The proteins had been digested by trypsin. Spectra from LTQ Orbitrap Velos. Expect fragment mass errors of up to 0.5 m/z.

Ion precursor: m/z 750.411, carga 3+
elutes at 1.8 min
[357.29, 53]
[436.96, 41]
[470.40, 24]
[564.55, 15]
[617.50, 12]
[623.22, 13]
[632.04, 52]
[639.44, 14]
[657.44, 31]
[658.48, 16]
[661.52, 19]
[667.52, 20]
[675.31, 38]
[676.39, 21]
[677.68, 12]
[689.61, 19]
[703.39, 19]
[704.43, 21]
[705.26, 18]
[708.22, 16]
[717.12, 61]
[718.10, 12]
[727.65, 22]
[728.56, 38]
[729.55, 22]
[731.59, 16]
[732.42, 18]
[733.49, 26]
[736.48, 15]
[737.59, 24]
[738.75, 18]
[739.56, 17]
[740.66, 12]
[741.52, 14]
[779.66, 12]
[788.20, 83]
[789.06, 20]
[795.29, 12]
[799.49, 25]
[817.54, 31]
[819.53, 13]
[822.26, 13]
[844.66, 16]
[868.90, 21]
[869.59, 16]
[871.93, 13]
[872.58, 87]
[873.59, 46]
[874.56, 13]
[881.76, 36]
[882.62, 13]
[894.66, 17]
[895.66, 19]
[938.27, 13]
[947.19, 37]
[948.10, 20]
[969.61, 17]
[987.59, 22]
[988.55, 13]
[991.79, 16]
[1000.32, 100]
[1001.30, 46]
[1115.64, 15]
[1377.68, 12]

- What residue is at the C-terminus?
  The residue is lysine (K).

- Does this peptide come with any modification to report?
  No, none.

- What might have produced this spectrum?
  SYPITIAAGLFNEPASFLPLK
Confidence: high
Close rivals: none close

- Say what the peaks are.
  1000.32 (y19(2+)), 872.58 (y8), 788.20 (y15(2+)), 717.12 (y13(2+)), 357.29 (y3), 632.04 (y11(2+)), 873.59 (y8 13C), 436.96 (y8(2+)), 675.31 (b6), 947.19 (b18(2+)), 881.76 (b17-H2O(2+)), 657.44 (b6-H2O), 799.49 (b8-H2O), 470.40 (y4), 987.59 (b10), 676.39 (b6 13C), 704.43 (y6), 689.61 (b13(2+)), 969.61 (b10-H2O), 658.48 (b6-H2O 13C), 844.66 (y16(2+)), 1115.64 (y10), 938.27 (b18-H2O(2+)), 988.55 (b10 13C), 617.50 (y5), 1377.68 (b13)

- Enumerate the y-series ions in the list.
  y3, y4, y5, y6, y8, y10, y11, y13, y15, y16 and y19.

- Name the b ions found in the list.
  b6, b10, b13 and b18.

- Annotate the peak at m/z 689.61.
  What appears at m/z 689.61 is b13(2+), namely the first 13 residues (SYPITIAAGLFNE), charge 2+.